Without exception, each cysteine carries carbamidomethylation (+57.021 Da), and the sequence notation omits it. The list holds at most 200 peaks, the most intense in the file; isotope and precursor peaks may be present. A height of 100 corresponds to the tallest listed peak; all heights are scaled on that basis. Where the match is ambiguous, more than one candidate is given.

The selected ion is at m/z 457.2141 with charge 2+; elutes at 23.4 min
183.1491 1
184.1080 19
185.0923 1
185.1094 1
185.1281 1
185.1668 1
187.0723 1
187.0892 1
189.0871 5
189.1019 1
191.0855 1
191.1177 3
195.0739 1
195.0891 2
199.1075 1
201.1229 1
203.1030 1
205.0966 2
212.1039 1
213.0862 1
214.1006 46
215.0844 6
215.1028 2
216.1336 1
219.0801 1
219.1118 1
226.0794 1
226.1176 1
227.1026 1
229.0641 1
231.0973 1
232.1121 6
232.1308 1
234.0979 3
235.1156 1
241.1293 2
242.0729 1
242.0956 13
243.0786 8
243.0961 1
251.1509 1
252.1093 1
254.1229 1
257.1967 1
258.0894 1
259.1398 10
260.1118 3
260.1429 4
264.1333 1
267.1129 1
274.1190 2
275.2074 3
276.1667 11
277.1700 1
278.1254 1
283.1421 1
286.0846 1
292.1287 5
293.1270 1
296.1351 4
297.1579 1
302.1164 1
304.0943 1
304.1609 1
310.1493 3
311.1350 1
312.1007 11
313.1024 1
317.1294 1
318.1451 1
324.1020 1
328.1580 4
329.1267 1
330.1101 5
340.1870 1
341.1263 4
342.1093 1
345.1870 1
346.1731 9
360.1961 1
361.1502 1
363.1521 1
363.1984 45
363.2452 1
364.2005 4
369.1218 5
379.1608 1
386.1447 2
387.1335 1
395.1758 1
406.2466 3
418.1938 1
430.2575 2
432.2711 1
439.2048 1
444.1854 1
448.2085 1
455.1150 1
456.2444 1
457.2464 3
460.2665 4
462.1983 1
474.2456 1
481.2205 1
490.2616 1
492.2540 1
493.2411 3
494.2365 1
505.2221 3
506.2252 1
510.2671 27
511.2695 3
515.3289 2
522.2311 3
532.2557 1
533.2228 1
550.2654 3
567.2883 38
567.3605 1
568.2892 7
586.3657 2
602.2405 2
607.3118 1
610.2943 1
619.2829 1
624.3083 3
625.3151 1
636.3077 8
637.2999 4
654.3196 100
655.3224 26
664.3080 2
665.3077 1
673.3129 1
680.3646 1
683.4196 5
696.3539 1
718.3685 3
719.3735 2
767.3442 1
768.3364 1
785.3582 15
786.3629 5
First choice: QMSGFSTR
How sure: high, 99%
Formula: C37H60N12O13S
Monoisotopic mass: 912.4124 Da
Share of listed intensity explained: 64%
Cleavages seen: 6 of 7
Protein's organism: Leishmania mexicana
Precursor neutral mass: 912.414 Da
Residues whose order the peaks leave open: T7-R8
Peak identities:
276.1667 → y2
363.1984 → y3
510.2671 → y4
567.2883 → y5
654.3196 → y6
785.3582 → y7
259.1398 → y2-NH3
345.1870 → y3-H2O
346.1731 → y3-NH3
492.2540 → y4-H2O
493.2411 → y4-NH3
550.2654 → y5-NH3
636.3077 → y6-H2O
637.2999 → y6-NH3
767.3442 → y7-H2O
768.3364 → y7-NH3
242.0956 → b2-H2O
243.0786 → b2-NH3
329.1267 → b3-H2O
330.1101 → b3-NH3
386.1447 → b4-H2O
387.1335 → b4-NH3
533.2228 → b5-H2O
232.1121 → a2
448.2085 → p-H2O++
189.0871 → internal-ST
191.0855 → internal-MS-CO
205.0966 → internal-GF
219.0801 → internal-MS
274.1190 → internal-SGF-H2O
292.1287 → internal-SGF
379.1608 → internal-SGFS
243.0961 → b2-H2O isotope
260.1429 → y2-NH3 isotope
277.1700 → y2 isotope
364.2005 → y3 isotope
511.2695 → y4 isotope
568.2892 → y5 isotope
655.3224 → y6 isotope
786.3629 → y7 isotope

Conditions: Sample organism: Leishmania mexicana MHOM/GT/2001/U1103. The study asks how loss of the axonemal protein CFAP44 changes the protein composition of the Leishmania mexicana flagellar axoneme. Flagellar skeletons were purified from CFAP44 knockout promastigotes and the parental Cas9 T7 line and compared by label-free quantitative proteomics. Conditions of this sample: strain: MHOM/GT/2001/U1103 Cas9 T7; material: flagellar skeletons (axonemes) of promastigotes; genotype: parental (Cas9 T7); extract: detergent- and salt-insoluble flagellar skeleton fraction. The protein sample was treated with trypsin for digestion. Spectra from Q Exactive, fragmentation method HCD.